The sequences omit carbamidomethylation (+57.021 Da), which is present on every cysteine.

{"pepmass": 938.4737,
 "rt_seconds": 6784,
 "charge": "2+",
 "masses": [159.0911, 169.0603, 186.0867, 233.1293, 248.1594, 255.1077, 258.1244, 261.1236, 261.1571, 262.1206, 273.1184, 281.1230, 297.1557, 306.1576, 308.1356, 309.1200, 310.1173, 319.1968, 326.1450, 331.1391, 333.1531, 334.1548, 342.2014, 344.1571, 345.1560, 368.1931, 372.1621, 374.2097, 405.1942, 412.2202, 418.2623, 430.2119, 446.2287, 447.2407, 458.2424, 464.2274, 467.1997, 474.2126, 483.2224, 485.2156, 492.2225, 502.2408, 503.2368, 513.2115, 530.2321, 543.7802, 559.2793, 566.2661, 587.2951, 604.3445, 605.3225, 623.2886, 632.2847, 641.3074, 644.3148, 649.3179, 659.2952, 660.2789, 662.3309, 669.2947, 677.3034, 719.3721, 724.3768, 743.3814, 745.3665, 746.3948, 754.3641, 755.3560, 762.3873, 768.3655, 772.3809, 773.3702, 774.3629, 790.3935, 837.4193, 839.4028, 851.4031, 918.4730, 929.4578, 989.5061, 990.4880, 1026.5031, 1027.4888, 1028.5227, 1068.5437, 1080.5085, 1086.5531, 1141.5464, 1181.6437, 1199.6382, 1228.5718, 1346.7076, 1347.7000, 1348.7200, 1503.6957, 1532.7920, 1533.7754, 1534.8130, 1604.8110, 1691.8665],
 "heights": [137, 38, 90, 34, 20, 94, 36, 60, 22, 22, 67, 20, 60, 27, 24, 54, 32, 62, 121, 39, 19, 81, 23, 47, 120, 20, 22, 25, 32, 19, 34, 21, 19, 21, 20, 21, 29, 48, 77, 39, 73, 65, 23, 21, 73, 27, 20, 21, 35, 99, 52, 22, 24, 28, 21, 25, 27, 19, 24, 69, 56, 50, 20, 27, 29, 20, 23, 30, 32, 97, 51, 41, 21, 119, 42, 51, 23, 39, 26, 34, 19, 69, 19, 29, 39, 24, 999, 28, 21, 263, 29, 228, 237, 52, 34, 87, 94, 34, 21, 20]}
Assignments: 248.1594 = y2, 319.1968 = y3, 418.2623 = y4, 604.3445 = y5, 719.3721 = y6, 918.4730 = y8, 989.5061 = y9, 543.7802 = y10^2+, 1199.6382 = y11, 1346.7076 = y12, 1532.7920 = y13, 186.0867 = b2, 273.1184 = b3, 344.1571 = b4, 530.2321 = b5, 677.3034 = b6, 790.3935 = b7, 1086.5531 = b10, 1181.6437 = y11-H2O, 837.4193 = y15-NH3^2+, 169.0603 = b2-NH3, 255.1077 = b3-H2O, 326.1450 = b4-H2O, 513.2115 = b5-NH3, 659.2952 = b6-H2O, 660.2789 = b6-NH3, 772.3809 = b7-H2O, 773.3702 = b7-NH3, 502.2408 = a5, 762.3873 = a7, 929.4578 = p-H2O^2+, 258.1244 = internal AW, 261.1571 = internal FL, 297.1557 = internal PAQ, 306.1576 = internal WF-CO, 334.1548 = internal WF, 345.1560 = internal SAW, 368.1931 = internal PAQA, 405.1942 = internal AWF, 447.2407 = internal WFL, 458.2424 = internal WVAT, 483.2224 = internal PAQAD, 492.2225 = internal SAWF, 669.2947 = internal PAQADW, 159.0911 = immonium W, 1347.7000 = y12 isotope
Putative peptide: GQSAWFLPAQADWVATK
Estimated confidence: 0.99
Close rivals: nothing close
Precursor mass error: +0.7 ppm; Share of listed intensity explained: 70%; Neutral mass: 1874.933 Da; Order taken from the database: G1-Q2, T16-K17

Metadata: The sample material stems from Cricetulus griseus. Experimental condition: strain: CHO-K1 (monoclonal antibody producing); material: cells; medium: SFM-II; treatment: temperature shift to 31 °C. Digestion protease: trypsin. Run on Orbitrap Eclipse, fragmented with HCD.